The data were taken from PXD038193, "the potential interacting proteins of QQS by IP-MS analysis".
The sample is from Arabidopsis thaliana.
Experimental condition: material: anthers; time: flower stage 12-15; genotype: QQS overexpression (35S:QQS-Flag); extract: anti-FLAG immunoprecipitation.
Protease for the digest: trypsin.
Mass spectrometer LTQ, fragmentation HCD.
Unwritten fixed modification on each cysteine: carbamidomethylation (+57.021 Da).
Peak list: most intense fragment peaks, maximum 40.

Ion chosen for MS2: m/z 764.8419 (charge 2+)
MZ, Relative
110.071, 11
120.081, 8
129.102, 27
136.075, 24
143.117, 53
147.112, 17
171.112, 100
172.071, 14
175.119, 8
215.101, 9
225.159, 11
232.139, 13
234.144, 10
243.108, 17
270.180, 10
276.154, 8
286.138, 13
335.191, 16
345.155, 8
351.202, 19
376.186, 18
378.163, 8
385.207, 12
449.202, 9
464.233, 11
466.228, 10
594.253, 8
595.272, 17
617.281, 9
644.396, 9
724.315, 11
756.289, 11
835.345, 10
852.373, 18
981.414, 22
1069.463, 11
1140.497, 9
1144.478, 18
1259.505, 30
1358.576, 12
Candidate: VAVDYEQEMETSK (99%)
Mods: none
Elemental formula: C64H101N15O26S
Calculated mass: 1527.6763 Da
Mass error: -4.6 ppm
Bonds covered: 11 of 12
Precursor neutral mass: 1527.669 Da
Specificity: one end was not made by the enzyme
Assignments: 129.102 = y1-H2O, 136.075 = imm. Y, 143.117 = a2, 147.112 = y1, 171.112 = b2, 215.101 = internal VD, 234.144 = y2, 270.180 = b3, 286.138 = internal AVD, 335.191 = y3, 378.163 = internal VDY, 385.207 = b4, 449.202 = internal AVDY, 464.233 = y4, 595.272 = y5, 724.315 = y6, 835.345 = y7-NH3, 852.373 = y7, 981.414 = y8, 1144.478 = y9, 1259.505 = y10, 1358.576 = y11